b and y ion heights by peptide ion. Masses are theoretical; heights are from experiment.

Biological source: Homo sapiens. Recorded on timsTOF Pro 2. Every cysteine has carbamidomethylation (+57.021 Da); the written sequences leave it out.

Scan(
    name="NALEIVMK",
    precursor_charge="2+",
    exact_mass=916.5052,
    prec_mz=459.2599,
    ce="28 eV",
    productMz=np.array([278.15,299.17,377.22,490.31,619.35,732.43,803.47]),
    intensity=np.array([43.9,44.7,36.6,80.6,80.2,100.0,14.3]),
    ion=["y2","b3","y3","y4","y5","y6","y7"]
)

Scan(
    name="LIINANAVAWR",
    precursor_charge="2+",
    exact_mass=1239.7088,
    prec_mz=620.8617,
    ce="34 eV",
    productMz=np.array([227.18,340.26,432.24,531.30,602.34,716.38,787.42,901.46,1014.55,1127.63]),
    intensity=np.array([76.4,41.6,36.5,60.9,28.3,92.3,100.0,96.6,61.8,17.6]),
    ion=["b2","b3","y3","y4","y5","y6","y7","y8","y9","y10"]
)

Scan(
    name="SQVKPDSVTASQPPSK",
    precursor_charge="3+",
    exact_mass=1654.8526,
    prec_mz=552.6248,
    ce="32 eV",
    productMz=np.array([216.10,234.14,315.17,331.20,357.69,428.25,471.75,556.31,643.34,655.34,714.38,742.37,815.43,841.44,1213.61]),
    intensity=np.array([9.5,42.0,60.9,83.9,100.0,91.7,4.1,46.1,44.0,53.1,67.1,100.0,43.6,42.8,32.5]),
    ion=["b2","y2","b3","y3","y7++","y4","b9++","y5","y6","b6","y7","b7","y8","b8","y12"]
)

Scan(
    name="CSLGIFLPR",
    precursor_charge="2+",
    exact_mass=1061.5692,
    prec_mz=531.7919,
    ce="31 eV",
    productMz=np.array([248.07,272.17,361.15,385.26,418.18,531.26,532.32,645.41,678.33,702.43,815.51,902.55]),
    intensity=np.array([2.8,64.0,28.0,45.1,26.9,29.6,94.7,57.1,19.7,100.0,71.5,5.8]),
    ion=["b2","y2","b3","y3","b4","b5","y4","y5","b6","y6","y7","y8"]
)

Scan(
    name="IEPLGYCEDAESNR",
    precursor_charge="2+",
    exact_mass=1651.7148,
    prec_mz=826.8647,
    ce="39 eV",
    productMz=np.array([243.13,340.19,453.27,505.24,510.29,576.27,673.36,691.30,820.34,833.39,980.37,1143.44,1200.46,1410.60]),
    intensity=np.array([82.3,87.0,62.5,49.5,100.0,62.0,43.2,67.7,47.9,30.7,77.6,25.5,42.7,62.0]),
    ion=["b2","b3","b4","y4","b5","y5","b6","y6","y7","b7","y8","y9","y10","y12"]
)

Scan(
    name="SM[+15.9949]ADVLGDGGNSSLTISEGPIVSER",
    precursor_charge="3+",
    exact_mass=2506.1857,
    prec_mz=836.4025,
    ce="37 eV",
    productMz=np.array([235.07,350.70,391.19,421.14,490.26,520.21,594.32,603.35,633.29,690.31,700.40,757.42,805.34,862.36,886.46,973.49,1033.43,1086.58,1120.46,1207.49]),
    intensity=np.array([79.7,89.6,67.2,56.2,59.4,79.2,99.5,55.7,70.3,32.3,31.2,82.3,69.8,58.3,82.8,100.0,62.5,92.2,89.1,47.9]),
    ion=["b2","y6++","y3","b4","y4","b5","y11++","y5","b6","b7","y6","y7","b8","b9","y8","y9","b11","y10","b12","b13"]
)

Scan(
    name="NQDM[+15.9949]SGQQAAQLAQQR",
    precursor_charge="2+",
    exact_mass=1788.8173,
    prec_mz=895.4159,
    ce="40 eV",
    productMz=np.array([431.24,502.27,505.17,592.20,615.36,743.42,777.28,814.45,885.49,905.34,976.38,1013.55,1198.63,1288.56,1615.71]),
    intensity=np.array([69.2,37.8,58.7,100.0,74.4,90.1,55.8,69.8,55.2,70.4,35.5,44.8,50.0,5.8,39.0]),
    ion=["y3","y4","b4","b5","y5","y6","b7","y7","y8","b8","b9","y9","y11","b12","b15"]
)